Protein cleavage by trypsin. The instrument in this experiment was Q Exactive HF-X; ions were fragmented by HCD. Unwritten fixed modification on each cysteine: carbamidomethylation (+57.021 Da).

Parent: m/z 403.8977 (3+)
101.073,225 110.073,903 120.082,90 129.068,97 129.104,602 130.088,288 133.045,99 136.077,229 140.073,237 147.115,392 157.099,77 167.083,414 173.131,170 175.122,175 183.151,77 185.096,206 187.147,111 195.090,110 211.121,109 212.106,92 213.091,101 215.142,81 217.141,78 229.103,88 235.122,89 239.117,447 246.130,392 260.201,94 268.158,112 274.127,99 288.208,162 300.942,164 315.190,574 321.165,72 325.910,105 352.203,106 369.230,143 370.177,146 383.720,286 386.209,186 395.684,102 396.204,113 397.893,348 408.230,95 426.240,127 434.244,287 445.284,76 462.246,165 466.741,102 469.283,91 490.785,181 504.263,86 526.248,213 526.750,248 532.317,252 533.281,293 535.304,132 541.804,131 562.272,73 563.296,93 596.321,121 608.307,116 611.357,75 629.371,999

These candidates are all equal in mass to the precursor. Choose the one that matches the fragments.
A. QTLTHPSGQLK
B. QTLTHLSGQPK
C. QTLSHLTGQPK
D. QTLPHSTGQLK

Option A: QTLTHPSGQLK. Matched b and y ions per candidate: 9 for A, 6 for B, 3 for C and 5 for D.

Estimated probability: 99%
Fragment matches:
629.371	y6+
110.073	imm(H)
129.104	y1-H2O+
315.190	y6++
239.117	TH internal
167.083	PS-H2O internal
147.115	y1+
397.893	prec-H2O+++
130.088	y1-NH3+
434.244	y8++
383.720	y7++
532.317	y5+
101.073	a1+
185.096	PS internal
386.209	SGQL internal
490.785	y9++
370.177	PSGQ internal
426.240	b4-H2O+
187.147	TL-CO internal
211.121	TH-CO internal
352.203	LTH internal
466.741	b9-H2O++
213.091	b2-NH3+
260.201	y2+
563.296	b5-H2O+
212.106	b2-H2O+
235.122	HP internal
215.142	TL internal
157.099	PS-CO internal
445.284	y4+
611.357	y6-H2O+